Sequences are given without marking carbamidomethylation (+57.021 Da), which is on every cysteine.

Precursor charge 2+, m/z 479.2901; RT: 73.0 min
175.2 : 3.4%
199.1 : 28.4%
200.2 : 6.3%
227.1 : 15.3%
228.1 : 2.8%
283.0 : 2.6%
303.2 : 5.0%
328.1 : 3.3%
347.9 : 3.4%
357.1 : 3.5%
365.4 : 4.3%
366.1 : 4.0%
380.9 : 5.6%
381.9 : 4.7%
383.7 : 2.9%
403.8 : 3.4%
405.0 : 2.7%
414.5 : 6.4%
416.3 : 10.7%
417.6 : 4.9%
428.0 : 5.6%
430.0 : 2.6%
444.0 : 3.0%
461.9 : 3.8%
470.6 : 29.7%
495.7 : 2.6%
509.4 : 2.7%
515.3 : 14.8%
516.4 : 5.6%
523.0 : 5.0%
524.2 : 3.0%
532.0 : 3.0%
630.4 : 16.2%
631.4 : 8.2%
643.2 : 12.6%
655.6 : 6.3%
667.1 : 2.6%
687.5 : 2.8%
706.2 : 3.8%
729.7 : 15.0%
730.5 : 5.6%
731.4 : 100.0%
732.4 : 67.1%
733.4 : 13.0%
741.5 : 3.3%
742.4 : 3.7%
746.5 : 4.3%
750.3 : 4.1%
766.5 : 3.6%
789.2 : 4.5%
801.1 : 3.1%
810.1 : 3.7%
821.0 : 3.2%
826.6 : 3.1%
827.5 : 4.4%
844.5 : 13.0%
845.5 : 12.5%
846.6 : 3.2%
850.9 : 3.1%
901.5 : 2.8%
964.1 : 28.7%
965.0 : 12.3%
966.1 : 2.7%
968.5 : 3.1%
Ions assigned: y1 at 175.2, y2 at 303.2, y3 at 416.3, y4 at 515.3, y5 at 630.4, y6 at 731.4, y7 at 844.5, b2 at 227.1, b6 at 655.6, y7-H2O at 826.6, y7-NH3 at 827.5, b7-NH3 at 766.5, a2 at 199.1, p-H2O^2 at 470.6, y4+i at 516.4, y5+i at 631.4
Sequences that fit:
- LLTDVLQR, probability 0.99
Theoretical neutral mass: 956.5655 Da
Precursor mass error: +0.2 ppm
Matched intensity: 46%
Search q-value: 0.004
Neutral mass: 956.566 Da
Order not fixed by the main ion series: none

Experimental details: Species of origin: Homo sapiens. Conditions of this sample: strain: HEK293 Flp-In T-REx; material: centrosome-nucleus complexes; extract: streptavidin pull-down (BioID). The protein sample was treated with trypsin for digestion. Spectra were acquired by CID fragmentation; the instrument was Orbitrap Fusion. Expect fragment mass errors of up to 0.5 m/z.